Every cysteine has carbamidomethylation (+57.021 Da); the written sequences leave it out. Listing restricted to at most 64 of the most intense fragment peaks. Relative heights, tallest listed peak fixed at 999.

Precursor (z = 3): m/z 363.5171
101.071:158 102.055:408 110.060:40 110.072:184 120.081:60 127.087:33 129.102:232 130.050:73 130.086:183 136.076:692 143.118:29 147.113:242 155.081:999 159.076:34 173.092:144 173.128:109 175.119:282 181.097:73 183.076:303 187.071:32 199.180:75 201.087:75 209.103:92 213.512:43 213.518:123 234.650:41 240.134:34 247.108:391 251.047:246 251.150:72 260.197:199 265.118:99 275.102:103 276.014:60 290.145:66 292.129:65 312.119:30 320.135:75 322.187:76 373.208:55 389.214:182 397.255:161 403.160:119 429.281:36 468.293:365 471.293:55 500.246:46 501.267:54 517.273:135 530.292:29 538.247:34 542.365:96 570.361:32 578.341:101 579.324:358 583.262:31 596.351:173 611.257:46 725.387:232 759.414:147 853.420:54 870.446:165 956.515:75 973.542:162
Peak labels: 147.113 y1, 260.197 y2, 397.255 y3, 468.293 y4, 234.650 y4++, 596.351 y5, 759.414 y6, 201.087 b2, 129.102 y1-H2O, 130.086 y1-NH3, 579.324 y5-NH3, 870.446 y7-H2O, 183.076 b2-H2O, 312.119 b3-H2O, 102.055 a1, 173.092 a2, 209.103 AH internal, 251.150 HL internal, 292.129 YQ internal, 322.187 AHL internal, 101.071 imm. Q, 110.072 imm. H, 136.076 imm. Y
Candidate: EAEYQAHLK (99%)
Modifications: none | Elemental formula: C48H73N13O16 | Calculated mass: 1087.5298 Da | Cleavages seen: 7 of 8 | Neutral mass: 1087.529 Da

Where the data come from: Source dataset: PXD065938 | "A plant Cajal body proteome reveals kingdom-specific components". The sample under study is from Nicotiana benthamiana. Formaldehyde-fixed leaves; FANS then FAPS of CoilinA-GFP particles, ultracentrifugation; or TurboID biotin labelling with streptavidin enrichment. SDS-PAGE in-gel digestion, C18 StageTips; nanoLC-MS/MS on Exploris 480 (top20 HCD) or Q Exactive HF (top7). The proteins were cleaved with trypsin. The software merged each recognised isotope cluster into one peak at charge 1.